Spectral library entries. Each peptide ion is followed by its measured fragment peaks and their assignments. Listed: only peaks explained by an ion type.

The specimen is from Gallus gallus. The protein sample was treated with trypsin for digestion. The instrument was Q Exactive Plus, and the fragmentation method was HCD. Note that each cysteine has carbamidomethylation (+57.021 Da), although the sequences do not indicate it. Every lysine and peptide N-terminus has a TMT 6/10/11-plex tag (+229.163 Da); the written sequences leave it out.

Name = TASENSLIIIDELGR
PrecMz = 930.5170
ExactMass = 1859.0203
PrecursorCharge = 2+
  Ion m/z abundance assignment
  112.087         7 immonium R-NH3
  158.092        12    y1-NH3
  175.118        32        y1
  215.114         7    y2-NH3
  230.169        53 whole tag
  232.139         9        y2
  245.075         6 internal-DE
  303.223        17        a1
  328.197        10    y3-NH3
  331.217        40        b1
  345.224        38        y3
  358.160         7 internal-IDE
  374.259         8        a2
  402.253        27        b2
  456.255         7    y4-H2O
  474.265       100        y4
  489.287        16        b3
  589.291        13        y5
  590.331         8        a4
  618.328        22        b4
  702.376        16        y6
  732.370        15        b5
  791.406         6        a6
  801.393         7    b6-H2O
  815.462        23        y7
  819.401        27        b6
  904.491         9        a7
  914.472         8    b7-H2O
  921.510        43   p-H2O^2
  928.547        15        y8
  932.485        61        b7
 1041.632        10        y9
 1045.568        58        b8
 1128.663        15       y10
 1158.661        23        b9
 1225.661         7   y11-NH3
 1242.699        26       y11
 1271.735         8       b10
 1371.733        10       y12
 1386.758        29       b11
 1458.778        27       y13
 1515.797        11       b12
 1529.814        33       y14
Match probability: 99%

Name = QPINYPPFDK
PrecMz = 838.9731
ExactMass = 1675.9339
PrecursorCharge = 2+
  Ion m/z abundance assignment
  120.081         4 immonium F
  136.076         4 immonium Y
  183.150         6 internal-PI-CO
  211.145         4 internal-PI
  230.170       100 whole tag
  325.188         7 internal-PIN
  330.234        30        a1
  358.228        59        b1
  376.275        61        y1
  416.742         5      y5^2
  457.207         6 internal-PPFD
  491.309         5        y2
  568.371         9        b3
  682.406        25        b4
  735.424        15        y4
  817.474         7        a5
  830.468         9   p-NH3^2
  832.476        54        y5
  845.474        12        b5
  995.539        10        y6
 1109.589         7        y7
 1302.676         4    y9-NH3
 1319.718        11        y9
Match probability: 99%